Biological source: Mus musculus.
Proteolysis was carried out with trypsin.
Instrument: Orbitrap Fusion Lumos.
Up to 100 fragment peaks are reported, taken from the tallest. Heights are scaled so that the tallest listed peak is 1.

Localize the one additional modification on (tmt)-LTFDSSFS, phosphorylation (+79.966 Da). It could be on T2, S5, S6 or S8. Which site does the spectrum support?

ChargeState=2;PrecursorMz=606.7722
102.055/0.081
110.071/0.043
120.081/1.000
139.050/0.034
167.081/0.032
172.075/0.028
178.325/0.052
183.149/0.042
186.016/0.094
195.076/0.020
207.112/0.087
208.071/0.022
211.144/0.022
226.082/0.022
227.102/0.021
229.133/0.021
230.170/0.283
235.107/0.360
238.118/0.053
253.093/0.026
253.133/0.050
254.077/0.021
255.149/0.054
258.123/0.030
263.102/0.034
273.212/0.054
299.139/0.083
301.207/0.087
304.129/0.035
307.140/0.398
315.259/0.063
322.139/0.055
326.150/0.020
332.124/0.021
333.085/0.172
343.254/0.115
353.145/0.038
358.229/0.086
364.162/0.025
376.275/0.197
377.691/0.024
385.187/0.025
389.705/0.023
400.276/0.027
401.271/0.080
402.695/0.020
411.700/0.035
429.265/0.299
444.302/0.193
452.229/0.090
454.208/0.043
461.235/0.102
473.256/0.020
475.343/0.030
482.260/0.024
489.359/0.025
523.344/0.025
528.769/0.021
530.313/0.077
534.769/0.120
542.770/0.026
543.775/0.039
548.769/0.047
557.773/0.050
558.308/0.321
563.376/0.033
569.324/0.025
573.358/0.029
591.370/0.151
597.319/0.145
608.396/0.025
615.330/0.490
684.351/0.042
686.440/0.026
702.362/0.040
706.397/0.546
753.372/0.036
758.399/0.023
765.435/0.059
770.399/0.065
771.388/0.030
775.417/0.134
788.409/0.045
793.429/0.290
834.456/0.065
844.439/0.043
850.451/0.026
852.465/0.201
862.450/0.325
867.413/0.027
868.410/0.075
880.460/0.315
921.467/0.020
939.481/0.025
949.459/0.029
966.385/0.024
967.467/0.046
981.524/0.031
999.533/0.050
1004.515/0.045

Localized to S8: (tmt)-LTFDSSFS(ph). Judged by y1 at 186.016, y2 at 333.085 and b6 at 880.460, the fit is to S8 and not to S6. What is seen for y2 at 333.085, b5 at 793.429 and b6 at 880.460 fits S8 and does not fit S5. Ion(s) b4 at 706.397, b5 at 793.429 and b6 at 880.460: match for S8, no match for T2.

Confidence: 99%
Ions assigned: 120.081: immonium F | 186.016: y1 | 230.170: tag ion | 235.107: y2-H3PO4 | 263.102: FD internal | 315.259: a1 | 322.139: y3-H3PO4 | 333.085: y2 | 343.254: b1 | 444.302: b2 | 563.376: a3 | 573.358: b3-H2O | 591.370: b3 | 706.397: b4 | 765.435: a5 | 775.417: b5-H2O | 793.429: b5 | 852.465: a6 | 862.450: b6-H2O | 880.460: b6